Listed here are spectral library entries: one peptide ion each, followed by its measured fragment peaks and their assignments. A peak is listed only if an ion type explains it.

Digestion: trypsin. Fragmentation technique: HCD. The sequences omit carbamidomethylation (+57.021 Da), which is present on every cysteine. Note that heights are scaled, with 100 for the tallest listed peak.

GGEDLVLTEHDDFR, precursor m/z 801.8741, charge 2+
175.119 15 y1+
213.159 6 internal LV
244.093 8 b3+
322.187 93 y2+
359.120 39 b4+
437.216 8 y3+
444.210 13 a5+
472.205 30 b5+
689.305 12 y5+
818.343 13 y6+
919.388 68 y7+
1032.468 100 y8+
1131.545 46 y9+
Match confidence: high